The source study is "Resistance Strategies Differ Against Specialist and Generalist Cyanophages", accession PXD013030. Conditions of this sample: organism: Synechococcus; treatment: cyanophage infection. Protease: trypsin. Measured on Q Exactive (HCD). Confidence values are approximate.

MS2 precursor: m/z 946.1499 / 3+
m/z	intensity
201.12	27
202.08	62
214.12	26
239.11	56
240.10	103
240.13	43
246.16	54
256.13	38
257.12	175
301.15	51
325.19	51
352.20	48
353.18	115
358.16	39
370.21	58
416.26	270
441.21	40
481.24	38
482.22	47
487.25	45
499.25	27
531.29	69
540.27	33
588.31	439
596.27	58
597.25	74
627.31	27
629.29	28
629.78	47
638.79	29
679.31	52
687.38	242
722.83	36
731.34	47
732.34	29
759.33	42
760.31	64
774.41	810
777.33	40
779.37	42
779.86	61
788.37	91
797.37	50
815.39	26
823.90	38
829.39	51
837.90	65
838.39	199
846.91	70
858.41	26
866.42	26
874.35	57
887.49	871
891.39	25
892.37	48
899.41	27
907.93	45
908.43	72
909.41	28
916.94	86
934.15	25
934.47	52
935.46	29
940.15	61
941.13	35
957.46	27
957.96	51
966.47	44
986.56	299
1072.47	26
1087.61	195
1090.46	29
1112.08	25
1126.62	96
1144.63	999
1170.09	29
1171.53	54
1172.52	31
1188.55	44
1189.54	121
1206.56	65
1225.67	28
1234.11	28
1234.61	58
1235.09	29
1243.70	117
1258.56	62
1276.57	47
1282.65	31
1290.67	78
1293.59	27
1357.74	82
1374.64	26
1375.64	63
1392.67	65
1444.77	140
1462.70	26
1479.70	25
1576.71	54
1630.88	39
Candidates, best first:
1. QQIEDYDKSVSVSNVGSVLTVGDGIAR, high, 90%
2. QQIEDYDKSVSVSNVGSLVTVGDGIAR, very low, 5%
The peaks leave doubt about the order of one residue pair.
Elemental formula: C120H198N34O45 | Calculated monoisotopic mass: 2835.4250 Da | Precursor error: +1.0 ppm | Cleavages seen: 17 of 26 | Precursor neutral mass: 2835.428 Da
Fragment annotation for the first candidate: TV internal = 201.12; SN internal = 202.08; NV internal = 214.12; b2-H2O = 239.11; b2-NH3 = 240.10; y2 = 246.16; b2 = 257.12; VSN internal = 301.15; b3-H2O = 352.20; b3-NH3 = 353.18; IED internal = 358.16; b3 = 370.21; y4 = 416.26; b4-H2O = 481.24; b4-NH3 = 482.22; b4 = 499.25; y5 = 531.29; y6 = 588.31; b5-H2O = 596.27; b5-NH3 = 597.25; b11-NH3^2 = 638.79; y7 = 687.38; b13-H2O^2 = 731.34; b6-H2O = 759.33; b6-NH3 = 760.31; b14-H2O^2 = 788.37; b14^2 = 797.37; b15-H2O^2 = 837.90; b15-NH3^2 = 838.39; b15^2 = 846.91; b7-H2O = 874.35; b7 = 892.37; precursor-H2O^3 = 940.15; y11 = 1087.61; y22^2 = 1112.08; y12-H2O = 1126.62; y12 = 1144.63; b10-H2O = 1188.55; b10-NH3 = 1189.54; b10 = 1206.56; y24^2 = 1234.11; y24^2 iso1 = 1234.61; y13 = 1243.70; b11-NH3 = 1276.57; y25^2 = 1290.67; b11 = 1293.59; y14 = 1357.74; b12-H2O = 1374.64; b12-NH3 = 1375.64; b12 = 1392.67; y15 = 1444.77; b13 = 1479.70; b14-NH3 = 1576.71; y17 = 1630.88